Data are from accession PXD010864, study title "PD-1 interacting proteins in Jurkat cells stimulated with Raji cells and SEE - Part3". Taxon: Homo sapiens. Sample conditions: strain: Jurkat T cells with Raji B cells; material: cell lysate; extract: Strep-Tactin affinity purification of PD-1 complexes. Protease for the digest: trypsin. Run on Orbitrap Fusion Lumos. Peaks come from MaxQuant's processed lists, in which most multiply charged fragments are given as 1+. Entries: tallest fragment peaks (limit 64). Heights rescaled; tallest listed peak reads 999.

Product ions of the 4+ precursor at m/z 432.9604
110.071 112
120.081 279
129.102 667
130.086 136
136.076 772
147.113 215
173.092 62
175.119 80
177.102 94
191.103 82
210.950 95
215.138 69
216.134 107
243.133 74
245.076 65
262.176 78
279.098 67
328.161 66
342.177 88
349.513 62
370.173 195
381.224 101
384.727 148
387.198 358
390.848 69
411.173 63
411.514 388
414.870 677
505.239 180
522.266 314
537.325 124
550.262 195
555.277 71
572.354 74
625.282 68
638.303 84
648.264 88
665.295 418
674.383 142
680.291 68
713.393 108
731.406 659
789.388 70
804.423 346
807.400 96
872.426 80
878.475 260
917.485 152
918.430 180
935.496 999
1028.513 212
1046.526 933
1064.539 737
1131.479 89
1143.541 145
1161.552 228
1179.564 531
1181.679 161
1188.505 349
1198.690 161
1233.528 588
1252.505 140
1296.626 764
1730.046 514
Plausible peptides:
#1 SKGNYDEGFGHRPHK, firm, 99%
Modified residues: none
Elemental formula: C75H109N25O23
Monoisotopic mass: 1727.8128 Da
Precursor error: -0.2 ppm
Share of listed intensity explained: 57%
Backbone bonds with an ion: 11 of 14
Protein match: LIM domain and actin-binding protein 1 (LIMA1, Q9UHB6)
Species: Homo sapiens
Neutral mass: 1727.812 Da
Residues the ladder does not order: S1-K2, G3-N4, P13-H14
Fragment ions: 147.113 y(1); 381.224 y(3); 537.325 y(4); 674.383 y(5); 731.406 y(6); 878.475 y(7); 935.496 y(8); 1064.539 y(9); 1179.564 y(10); 505.239 y(13)^3; 216.134 b(2); 387.198 b(4); 550.262 b(5); 665.295 b(6); 129.102 y(1)-H2O; 130.086 y(1)-NH3; 1046.526 y(9)-H2O; 1161.552 y(10)-H2O; 370.173 b(4)-NH3; 648.264 b(6)-NH3; 522.266 a(5); 245.076 internal DE; 279.098 internal YD; 110.071 imm. H; 120.081 imm. F; 136.076 imm. Y